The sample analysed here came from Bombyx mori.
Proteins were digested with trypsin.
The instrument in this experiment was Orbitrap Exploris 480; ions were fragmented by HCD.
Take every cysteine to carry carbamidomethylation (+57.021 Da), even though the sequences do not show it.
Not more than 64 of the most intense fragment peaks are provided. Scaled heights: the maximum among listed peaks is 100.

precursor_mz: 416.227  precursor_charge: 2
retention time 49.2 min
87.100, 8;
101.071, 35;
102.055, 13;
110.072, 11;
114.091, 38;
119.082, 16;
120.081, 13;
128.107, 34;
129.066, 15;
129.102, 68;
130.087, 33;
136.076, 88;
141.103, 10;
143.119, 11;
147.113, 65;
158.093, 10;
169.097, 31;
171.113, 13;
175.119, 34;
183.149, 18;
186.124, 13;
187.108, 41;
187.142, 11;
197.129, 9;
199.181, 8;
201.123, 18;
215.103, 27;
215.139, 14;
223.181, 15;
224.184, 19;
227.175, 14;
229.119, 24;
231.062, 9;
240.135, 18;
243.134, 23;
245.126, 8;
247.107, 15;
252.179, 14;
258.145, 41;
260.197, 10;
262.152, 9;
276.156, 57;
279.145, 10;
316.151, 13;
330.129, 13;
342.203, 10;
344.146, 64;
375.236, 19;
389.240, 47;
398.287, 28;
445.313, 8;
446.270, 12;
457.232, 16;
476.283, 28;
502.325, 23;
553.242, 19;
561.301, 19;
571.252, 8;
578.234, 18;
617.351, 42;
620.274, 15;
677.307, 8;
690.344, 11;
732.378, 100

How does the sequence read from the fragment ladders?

The uncharged mass of the precursor at m/z 416.227 (2+) is 830.439 Da.

y ions read from the C-terminal end; the starting point is water plus a proton (19.018):
y1 147.113: +128.095 = K
y2 276.156: +129.043 = E
y3 389.240: +113.084 = L/I
y4 502.325: +113.085 = L/I
y5 617.351: +115.026 = D
y6 732.378: +115.027 = D
Whole peptide (MH+) minus the last y ion: 99.07 = V

b ladder, starting at 1.007 for a proton, read from the N-terminus:
b2 215.103: +214.096 = tentatively D + V, order unknown
b3 330.129: +115.026 = D

This spectrum was matched to VDDILEK, which has a computed mass of 830.439 Da. Note that the steps do not separate L from I.

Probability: 0.99
Ion assignments: [(102.055, "E immonium"), (129.102, "y1-H2O"), (130.087, "y1-NH3"), (147.113, "y1"), (187.108, "a2"), (215.103, "b2"), (258.145, "y2-H2O"), (276.156, "y2"), (330.129, "b3"), (342.203, "DIL internal"), (344.146, "DDI internal"), (389.240, "y3"), (457.232, "DDIL internal"), (502.325, "y4"), (617.351, "y5"), (732.378, "y6")]